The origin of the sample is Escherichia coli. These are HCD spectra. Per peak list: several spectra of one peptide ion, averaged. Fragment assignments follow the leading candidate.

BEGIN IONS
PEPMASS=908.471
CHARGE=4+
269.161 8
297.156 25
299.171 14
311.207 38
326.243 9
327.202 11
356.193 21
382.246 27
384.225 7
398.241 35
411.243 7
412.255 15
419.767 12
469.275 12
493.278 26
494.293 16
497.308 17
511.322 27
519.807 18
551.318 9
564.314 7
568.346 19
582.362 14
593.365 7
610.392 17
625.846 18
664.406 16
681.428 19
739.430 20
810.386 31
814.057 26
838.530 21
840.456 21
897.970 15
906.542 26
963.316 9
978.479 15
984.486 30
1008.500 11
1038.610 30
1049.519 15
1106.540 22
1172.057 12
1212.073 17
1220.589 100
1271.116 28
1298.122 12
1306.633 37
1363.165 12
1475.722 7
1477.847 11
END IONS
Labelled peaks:
  838.53 y(7)+
  419.77 y(7)++
  1038.61 y(9)+
  519.81 y(9)++
  625.85 y(11)++
  1477.85 y(13)+
  739.43 y(13)++
  840.46 y(15)++
  897.97 y(16)++
  1049.52 y(19)++
  1106.54 y(20)++
  1172.06 y(21)++
  1220.59 y(22)++
  814.06 y(22)+++
  1271.12 y(23)++
  1306.63 y(24)++
  1363.17 y(25)++
  1475.72 y(28)++
  326.24 b(3)+
  511.32 b(5)+
  610.39 b(6)+
  681.43 b(7)+
  906.54 b(10)+
  1212.07 y(22)-NH3++
  1298.12 y(24)-NH3++
  494.29 b(5)-NH3+
  593.37 b(6)-NH3+
  664.41 b(7)-NH3+
  297.16 internal-APGA
  327.20 internal-LVN
  356.19 internal-NAVA
  384.23 internal-VNAV
  398.24 internal-LVNA
Call: ILVNAVAPGAIATPMNGMDDSDVKPDAEPSIPLRR, almost certain, 99%
Modified residues: none
Intensity explained: 69%
Backbone bonds with an ion: 17 of 34
Order not fixed by the main ion series: I1-V3, N4-A5, P8-A10, G17-D19, S21-D22, V23-K24, P25-D26, A27-E28, P29-R35